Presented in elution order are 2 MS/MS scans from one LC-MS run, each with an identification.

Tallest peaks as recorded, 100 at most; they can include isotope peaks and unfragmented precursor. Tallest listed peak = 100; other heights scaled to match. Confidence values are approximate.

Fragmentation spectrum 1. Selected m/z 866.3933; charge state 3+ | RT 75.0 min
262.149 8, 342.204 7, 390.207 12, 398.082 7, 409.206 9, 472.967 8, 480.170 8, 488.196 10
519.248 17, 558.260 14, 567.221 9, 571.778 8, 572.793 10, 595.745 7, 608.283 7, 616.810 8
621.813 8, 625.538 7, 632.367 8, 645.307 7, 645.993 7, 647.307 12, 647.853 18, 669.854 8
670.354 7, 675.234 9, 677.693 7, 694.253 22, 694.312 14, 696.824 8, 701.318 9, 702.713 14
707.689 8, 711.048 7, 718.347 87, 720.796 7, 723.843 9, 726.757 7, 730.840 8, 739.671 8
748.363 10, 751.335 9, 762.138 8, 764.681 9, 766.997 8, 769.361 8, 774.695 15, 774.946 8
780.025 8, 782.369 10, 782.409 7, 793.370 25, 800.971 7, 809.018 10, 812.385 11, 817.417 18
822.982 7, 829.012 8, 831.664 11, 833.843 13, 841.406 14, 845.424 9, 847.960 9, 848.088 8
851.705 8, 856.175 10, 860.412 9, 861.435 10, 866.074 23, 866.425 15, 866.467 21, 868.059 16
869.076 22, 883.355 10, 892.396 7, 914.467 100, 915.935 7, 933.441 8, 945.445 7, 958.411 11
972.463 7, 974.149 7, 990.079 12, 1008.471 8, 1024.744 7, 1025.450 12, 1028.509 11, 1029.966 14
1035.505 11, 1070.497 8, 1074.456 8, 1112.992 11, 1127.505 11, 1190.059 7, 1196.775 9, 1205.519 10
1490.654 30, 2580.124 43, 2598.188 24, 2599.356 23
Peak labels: y2 262.149, y3 390.207, y4 519.248, y5 647.307, y6 718.347, y7 817.417, y7++ 409.206, y8 914.467, y9 1028.509, y10++ 571.778, y12++ 696.824, b11 1205.519, y6-NH3 701.318, y13-NH3 1490.654, y16-NH3++ 915.935, b6-H2O 675.234, int(DYSN) 480.170
Top hit: GTGMWC[Carbamidomethyl]GNLLDYSNNPVAQEQSR (prob. 90%)
Mods: carbamidomethylation on C6; Precursor error: +5.6 ppm; Intensity explained: 29%; Bonds covered: 10 of 22

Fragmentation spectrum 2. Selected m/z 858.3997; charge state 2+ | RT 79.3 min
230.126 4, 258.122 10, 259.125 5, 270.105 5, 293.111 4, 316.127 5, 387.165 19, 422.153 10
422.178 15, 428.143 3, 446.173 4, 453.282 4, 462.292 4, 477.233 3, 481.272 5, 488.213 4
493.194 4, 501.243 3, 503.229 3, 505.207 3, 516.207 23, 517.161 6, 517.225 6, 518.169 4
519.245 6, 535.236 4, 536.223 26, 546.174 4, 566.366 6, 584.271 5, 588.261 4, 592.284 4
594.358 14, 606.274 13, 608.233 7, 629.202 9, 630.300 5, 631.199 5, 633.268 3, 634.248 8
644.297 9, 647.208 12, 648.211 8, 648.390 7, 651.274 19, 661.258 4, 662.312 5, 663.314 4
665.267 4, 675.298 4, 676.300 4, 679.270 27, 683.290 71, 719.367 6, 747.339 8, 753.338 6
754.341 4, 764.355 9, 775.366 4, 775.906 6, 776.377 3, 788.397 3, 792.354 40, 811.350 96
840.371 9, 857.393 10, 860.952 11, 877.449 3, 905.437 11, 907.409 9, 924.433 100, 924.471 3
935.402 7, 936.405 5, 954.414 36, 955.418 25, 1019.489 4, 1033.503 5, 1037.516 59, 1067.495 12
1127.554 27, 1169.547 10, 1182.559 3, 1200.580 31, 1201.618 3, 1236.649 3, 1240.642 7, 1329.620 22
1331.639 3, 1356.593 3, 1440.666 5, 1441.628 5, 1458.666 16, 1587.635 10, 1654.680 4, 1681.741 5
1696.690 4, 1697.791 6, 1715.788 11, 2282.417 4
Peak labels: y3 422.178, y4 536.223, y5 683.290, y6 811.350, y7 924.433, y8 1037.516, y9 1200.580, y10 1329.620, y11 1458.666, b2 258.122, b3 387.165, b4 516.207, b5 679.270, b6 792.354, b7 905.437, b8 1033.503, y7-NH3 907.409, y9-H2O 1182.559, y9-NH3++ 592.284, y11-NH3 1441.628, b5-H2O 661.258, a2 230.126, a4 488.213, a5 651.274, a6 764.355, parent 1715.788, int(EY) 293.111, int(WE) 316.127, int(EEY) 422.153, int(EEYL) 535.236, int(WEEY) 608.233
Top hit: AWEEYLLQFNSC[Carbamidomethyl]R (prob. 99%)
Mods: carbamidomethylation on C12; Precursor error: +4.4 ppm; Intensity explained: 59%; Bonds covered: 9 of 12

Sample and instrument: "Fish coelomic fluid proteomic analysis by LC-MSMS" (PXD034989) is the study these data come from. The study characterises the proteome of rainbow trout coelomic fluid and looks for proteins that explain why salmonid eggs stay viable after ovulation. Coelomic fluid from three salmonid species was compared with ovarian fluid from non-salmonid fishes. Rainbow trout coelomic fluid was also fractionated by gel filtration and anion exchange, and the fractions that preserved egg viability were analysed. Protease: trypsin. The spectra were recorded on timsTOF Pro.